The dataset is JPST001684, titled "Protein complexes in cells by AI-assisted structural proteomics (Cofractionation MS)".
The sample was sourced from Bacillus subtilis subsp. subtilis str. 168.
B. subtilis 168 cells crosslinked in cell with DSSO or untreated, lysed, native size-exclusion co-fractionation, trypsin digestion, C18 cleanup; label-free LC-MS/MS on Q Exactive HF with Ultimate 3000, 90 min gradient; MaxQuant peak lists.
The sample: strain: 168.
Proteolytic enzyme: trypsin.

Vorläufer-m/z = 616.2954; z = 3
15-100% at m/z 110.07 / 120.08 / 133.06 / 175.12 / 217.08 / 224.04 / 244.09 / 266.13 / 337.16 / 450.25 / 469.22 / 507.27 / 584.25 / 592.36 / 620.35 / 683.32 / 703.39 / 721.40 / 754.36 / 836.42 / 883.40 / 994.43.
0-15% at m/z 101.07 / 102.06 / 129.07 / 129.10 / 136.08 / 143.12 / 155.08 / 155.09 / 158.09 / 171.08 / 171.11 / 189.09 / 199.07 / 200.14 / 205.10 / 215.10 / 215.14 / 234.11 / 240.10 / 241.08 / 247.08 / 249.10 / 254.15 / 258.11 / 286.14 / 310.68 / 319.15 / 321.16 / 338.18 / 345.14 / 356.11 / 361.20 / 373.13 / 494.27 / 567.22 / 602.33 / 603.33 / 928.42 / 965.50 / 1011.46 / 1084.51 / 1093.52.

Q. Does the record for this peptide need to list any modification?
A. No, none.

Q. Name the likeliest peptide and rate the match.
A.
- HQALGLTDQEAVDMYR - 99%

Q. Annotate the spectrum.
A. 175.12 y1, 338.18 y2, 469.22 y3, 584.25 y4, 683.32 y5, 754.36 y6, 883.40 y7, 1011.46 y8, 266.13 b2, 337.16 b3, 450.25 b4, 507.27 b5, 620.35 b6, 310.68 b6(2+), 721.40 b7, 361.20 b7(2+), 836.42 b8, 1093.52 b10, 158.09 y1-NH3, 321.16 y2-NH3, 567.22 y4-NH3, 994.43 y8-NH3, 249.10 b2-NH3, 319.15 b3-H2O, 603.33 b6-NH3, 703.39 b7-H2O, 592.36 a6, 143.12 internal LG-CO, 171.11 internal LG, 189.09 internal TD-CO, 199.07 internal TD-H2O, 215.10 internal VD, 215.14 internal LT, 217.08 internal TD, 244.09 internal DQ, 247.08 internal DM, 258.11 internal QE, 286.14 internal AVD, 345.14 internal TDQ, 373.13 internal DQE, 101.07 Q immonium, 102.06 E immonium, 110.07 H immonium, 136.08 Y immonium

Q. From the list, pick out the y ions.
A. y1, y2, y3, y4, y5, y6, y7 and y8.

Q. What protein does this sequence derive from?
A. 2-oxoisovalerate dehydrogenase subunit alpha (bfmBAA, P37940), residues 6 to 21.

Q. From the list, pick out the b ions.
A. b2, b3, b4, b5, b6, b7, b8 and b10.